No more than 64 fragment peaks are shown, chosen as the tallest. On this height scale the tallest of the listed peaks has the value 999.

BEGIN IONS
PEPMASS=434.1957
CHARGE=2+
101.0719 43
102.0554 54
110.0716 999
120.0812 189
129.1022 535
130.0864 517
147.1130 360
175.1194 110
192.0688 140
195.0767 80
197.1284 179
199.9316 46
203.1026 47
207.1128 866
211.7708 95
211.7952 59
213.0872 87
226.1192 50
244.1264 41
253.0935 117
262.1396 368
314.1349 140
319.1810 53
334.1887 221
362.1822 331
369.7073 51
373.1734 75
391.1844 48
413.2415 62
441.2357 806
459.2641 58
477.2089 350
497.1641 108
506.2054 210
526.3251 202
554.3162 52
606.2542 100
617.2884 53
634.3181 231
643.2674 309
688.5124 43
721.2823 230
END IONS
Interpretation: (pyro)-QLHDEDK (99%)
Formula: C36H54N10O15
Calculated mass: 866.3770 Da
Mass error: -0.2 ppm
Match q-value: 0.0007
Observed mass: 866.377 Da
Fragment ions: y1 147.1130; y2 262.1396; y3 391.1844; y4 506.2054; y5 643.2674; b3 362.1822; b4 477.2089; b5 606.2542; b6 721.2823; y1-18 129.1022; y1-17 130.0864; y2-18 244.1264; y3-18 373.1734; b2-18 207.1128; a2 197.1284; a3 334.1887; int HD 253.0935; int HDED 497.1641; immonium Q 101.0719; immonium E 102.0554; immonium H 110.0716

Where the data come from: The biological material was derived from Bacillus subtilis subsp. subtilis str. 168. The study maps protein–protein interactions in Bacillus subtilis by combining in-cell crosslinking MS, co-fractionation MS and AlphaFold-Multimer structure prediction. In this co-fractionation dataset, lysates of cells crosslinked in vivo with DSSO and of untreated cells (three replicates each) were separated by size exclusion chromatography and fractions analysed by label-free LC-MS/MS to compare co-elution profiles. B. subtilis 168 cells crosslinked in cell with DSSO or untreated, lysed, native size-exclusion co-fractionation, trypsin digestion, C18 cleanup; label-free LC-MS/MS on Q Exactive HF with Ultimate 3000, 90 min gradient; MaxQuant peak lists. The sample: strain: 168. Digestion was done with trypsin.